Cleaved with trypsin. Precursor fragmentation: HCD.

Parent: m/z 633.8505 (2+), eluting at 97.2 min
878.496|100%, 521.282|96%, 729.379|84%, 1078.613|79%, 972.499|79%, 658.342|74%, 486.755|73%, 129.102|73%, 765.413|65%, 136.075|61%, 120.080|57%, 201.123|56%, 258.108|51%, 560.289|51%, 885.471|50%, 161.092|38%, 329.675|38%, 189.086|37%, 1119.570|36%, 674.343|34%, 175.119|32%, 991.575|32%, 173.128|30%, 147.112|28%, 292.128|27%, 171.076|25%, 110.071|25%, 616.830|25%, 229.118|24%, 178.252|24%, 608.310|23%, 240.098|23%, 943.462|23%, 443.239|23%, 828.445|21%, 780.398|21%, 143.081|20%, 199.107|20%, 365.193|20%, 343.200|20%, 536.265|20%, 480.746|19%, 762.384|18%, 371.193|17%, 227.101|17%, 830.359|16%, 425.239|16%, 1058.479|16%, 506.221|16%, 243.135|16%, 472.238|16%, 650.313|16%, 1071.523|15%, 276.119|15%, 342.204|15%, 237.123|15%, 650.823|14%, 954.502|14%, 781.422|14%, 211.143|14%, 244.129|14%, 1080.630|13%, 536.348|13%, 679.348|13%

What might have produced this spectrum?
STSLLNDYLLK (99%)

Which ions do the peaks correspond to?
y1-H2O (129.102); Y immonium (136.075); y1 (147.112); a2 (161.092); b2-H2O (171.076); b2 (189.086); b3-H2O (258.108); b3 (276.119); b4-H2O (371.193); internal LNDY (506.221); y4 (536.348); y6 (765.413); y7 (878.496); y8 (991.575); y9 (1078.613)
Probably mixed in: LKDNHATYQLDLFSGVAHGFAAR, 4+, precursor 633.58. Ions: y1 (175.119); y5 (521.282); b5 (608.310); y6 (658.342); b6 (679.348); y7 (729.379); b7 (780.398); y8 (828.445); y9 (885.471); b8 (943.462); y10 (972.499); b9 (1071.523); y11 (1119.570)